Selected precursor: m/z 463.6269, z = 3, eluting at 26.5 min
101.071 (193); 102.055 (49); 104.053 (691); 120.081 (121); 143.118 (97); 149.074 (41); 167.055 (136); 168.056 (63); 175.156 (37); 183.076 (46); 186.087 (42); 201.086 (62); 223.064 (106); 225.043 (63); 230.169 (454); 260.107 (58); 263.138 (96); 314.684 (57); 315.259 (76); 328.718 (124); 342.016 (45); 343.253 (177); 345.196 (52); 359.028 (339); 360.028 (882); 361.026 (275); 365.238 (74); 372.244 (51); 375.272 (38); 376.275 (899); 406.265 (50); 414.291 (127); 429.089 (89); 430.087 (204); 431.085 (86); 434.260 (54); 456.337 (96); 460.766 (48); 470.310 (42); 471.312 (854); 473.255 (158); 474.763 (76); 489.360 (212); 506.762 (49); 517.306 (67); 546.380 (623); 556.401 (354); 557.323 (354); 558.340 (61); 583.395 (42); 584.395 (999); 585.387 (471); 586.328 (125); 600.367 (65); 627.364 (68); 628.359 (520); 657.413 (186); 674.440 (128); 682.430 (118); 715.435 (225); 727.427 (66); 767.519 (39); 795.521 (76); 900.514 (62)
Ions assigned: y1 +K(+229.16) 376.28, y2 +I 489.36, y3 +G 546.38, y4 +Q 674.44, b1 +(+229.16)-L 343.25, b2 +A 414.29, b3 +G 471.31, b4 +I 584.40, b5 +M 715.44, b7 +QG 900.51, y4-NH3 657.41, a1 315.26, a4 556.40, int(QG) 186.09, int(MQ) 260.11, Imm-Q 101.07, Imm-M 104.05, whole tag 230.17
Candidate: (+229.16)-LAGIMQGIK(+229.16)
Conf.: firm
Alternative assignments: none found
Modifications: a TMT 6/10/11-plex tag on the N-terminus and a TMT 6/10/11-plex tag on K9; Elemental formula: C57[13C]8H115N13[15N]2O15S; Theoretical neutral mass: 1387.8627 Da; Precursor error: -2.7 ppm; Intensity explained: 52%; Neutral mass: 1387.859 Da; Residues the ladder does not order: none

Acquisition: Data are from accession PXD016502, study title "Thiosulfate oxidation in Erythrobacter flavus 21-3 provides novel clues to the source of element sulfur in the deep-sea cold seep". The sample was taken from Qipengyuania flava. Experimental condition: strain: 21-3; genome: CP032228; material: cells; genotype: wild type; medium: 2216E marine broth in artificial seawater. Proteolysis was carried out with trypsin. Data were collected with HCD fragmentation on Q Exactive Plus.